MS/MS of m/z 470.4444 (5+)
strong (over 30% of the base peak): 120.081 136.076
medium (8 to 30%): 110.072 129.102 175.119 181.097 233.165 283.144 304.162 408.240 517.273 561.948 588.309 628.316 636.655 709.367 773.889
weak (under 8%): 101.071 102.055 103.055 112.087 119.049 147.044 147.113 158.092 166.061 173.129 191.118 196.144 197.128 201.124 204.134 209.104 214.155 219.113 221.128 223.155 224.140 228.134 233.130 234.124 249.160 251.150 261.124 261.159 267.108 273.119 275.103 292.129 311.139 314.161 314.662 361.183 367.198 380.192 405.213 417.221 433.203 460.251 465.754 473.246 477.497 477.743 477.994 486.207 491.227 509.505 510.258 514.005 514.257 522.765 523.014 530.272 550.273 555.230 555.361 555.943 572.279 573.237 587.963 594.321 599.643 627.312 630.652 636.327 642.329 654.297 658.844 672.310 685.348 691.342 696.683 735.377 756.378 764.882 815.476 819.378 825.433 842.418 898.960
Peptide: FLYQLHETEKEDLIREER 0.99
Modified residues: none; Monoisotopic mass: 2347.1808 Da; Precursor mass error: +2.0 ppm; Bonds covered: 14 of 17; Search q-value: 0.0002; Taxon: Homo sapiens; Observed mass: 2347.186 Da; Residues whose order the peaks leave open: F1-L2, L13-R15
Peak annotations: y1 = 175.119, y2 = 304.162, y3 = 433.203, y6 = 815.476, y6++ = 408.240, y7++ = 465.754, y8++ = 530.272, y9++ = 594.321, y10++ = 658.844, y11++ = 709.367, y11+++ = 473.246, y12++ = 773.889, y13++ = 842.418, y13+++ = 561.948, y14++ = 898.960, y14+++ = 599.643, y15+++ = 642.329, y16+++ = 696.683, b2 = 261.159, y1-NH3 = 158.092, y4-NH3 = 572.279, y12-H2O++ = 764.882, b10-H2O++ = 636.327, a2 = 233.165, internal LH-CO = 223.155, internal LH = 251.150, internal HE = 267.108, internal YQ = 292.129, internal LHE = 380.192, internal LYQ = 405.213, imm Q = 101.071, imm E = 102.055, imm H = 110.072, imm R-NH3 = 112.087, imm F = 120.081, imm Y = 136.076

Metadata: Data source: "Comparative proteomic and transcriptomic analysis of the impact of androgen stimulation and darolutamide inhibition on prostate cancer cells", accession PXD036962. Material from Homo sapiens was analysed. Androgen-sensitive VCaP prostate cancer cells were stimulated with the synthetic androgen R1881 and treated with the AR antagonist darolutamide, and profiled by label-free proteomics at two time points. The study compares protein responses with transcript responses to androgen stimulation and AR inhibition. Sample details: strain: VCaP; material: prostate cancer cell line. Protein cleavage by trypsin. Fragment spectra were generated by HCD and measured on Q Exactive Plus.